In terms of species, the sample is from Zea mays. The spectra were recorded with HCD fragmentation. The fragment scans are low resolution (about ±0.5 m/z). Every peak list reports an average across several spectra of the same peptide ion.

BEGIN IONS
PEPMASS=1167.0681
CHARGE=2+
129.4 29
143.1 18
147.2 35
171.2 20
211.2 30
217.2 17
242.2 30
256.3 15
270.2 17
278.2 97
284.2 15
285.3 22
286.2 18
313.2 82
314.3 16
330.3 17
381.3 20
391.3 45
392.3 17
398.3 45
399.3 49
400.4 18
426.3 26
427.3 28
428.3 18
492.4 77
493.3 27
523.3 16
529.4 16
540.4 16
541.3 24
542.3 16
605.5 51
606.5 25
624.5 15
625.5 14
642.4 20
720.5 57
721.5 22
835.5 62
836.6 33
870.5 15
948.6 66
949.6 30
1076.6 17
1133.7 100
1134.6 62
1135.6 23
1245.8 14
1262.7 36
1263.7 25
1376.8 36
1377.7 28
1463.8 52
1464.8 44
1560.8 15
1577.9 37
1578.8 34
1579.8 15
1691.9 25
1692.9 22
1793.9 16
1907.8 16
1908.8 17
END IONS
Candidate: AALGLDTNNSNEGQLDDLTIMK
Confidence: firm, 99%
Modifications: none
Fragment assignments: 143.1 -> b2, 147.2 -> y1, 256.3 -> b3, 278.2 -> y2, 285.3 -> a4, 313.2 -> b4, 391.3 -> y3, 392.3 -> y3 M+1, 398.3 -> a5, 426.3 -> b5, 492.4 -> y4, 493.3 -> y4 M+1, 523.3 -> b6-H2O, 541.3 -> b6, 605.5 -> y5, 606.5 -> y5 M+1, 624.5 -> b7-H2O, 642.4 -> b7, 720.5 -> y6, 721.5 -> y6 M+1, 835.5 -> y7, 836.6 -> y7 M+1, 870.5 -> b9, 948.6 -> y8, 949.6 -> y8 M+1, 1076.6 -> y9, 1133.7 -> y10, 1134.6 -> y10 M+1, 1245.8 -> y11-NH3, 1262.7 -> y11, 1263.7 -> y11 M+1, 1376.8 -> y12, 1377.7 -> y12 M+1, 1463.8 -> y13, 1464.8 -> y13 M+1, 1560.8 -> y14-NH3, 1577.9 -> y14, 1578.8 -> y14 M+1, 1691.9 -> y15, 1692.9 -> y15 M+1